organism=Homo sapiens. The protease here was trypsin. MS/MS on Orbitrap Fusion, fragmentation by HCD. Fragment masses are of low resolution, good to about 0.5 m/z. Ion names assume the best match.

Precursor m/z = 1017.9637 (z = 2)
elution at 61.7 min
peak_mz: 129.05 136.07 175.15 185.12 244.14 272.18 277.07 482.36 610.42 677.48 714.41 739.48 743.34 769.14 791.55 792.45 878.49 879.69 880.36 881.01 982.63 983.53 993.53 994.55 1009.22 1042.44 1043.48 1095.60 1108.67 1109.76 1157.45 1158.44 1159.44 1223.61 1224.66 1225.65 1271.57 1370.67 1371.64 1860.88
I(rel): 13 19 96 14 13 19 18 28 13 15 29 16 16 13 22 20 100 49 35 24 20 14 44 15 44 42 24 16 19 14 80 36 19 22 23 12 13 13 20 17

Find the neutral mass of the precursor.
2033.913 Da, found by subtracting 1.00728 from the m/z and multiplying the difference by 2.

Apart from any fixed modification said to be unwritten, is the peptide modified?
No, none.

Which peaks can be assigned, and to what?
[(175.15, "y1"), (878.49, "y7"), (993.53, "y8"), (1108.67, "y9"), (1271.57, "y10"), (714.41, "y11^2"), (880.36, "y14^2"), (277.07, "b2"), (1042.44, "b8"), (1157.45, "b9"), (1860.88, "b15"), (272.18, "y2-H2O"), (1009.22, "precursor-H2O^2"), (136.07, "Imm-Y"), (879.69, "y7 isotope"), (994.55, "y8 isotope"), (1043.48, "b8 isotope"), (1109.76, "y9 isotope"), (1158.44, "b9 isotope")]

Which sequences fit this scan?
1) FEAMERYDDAIQLYDR, probability 99%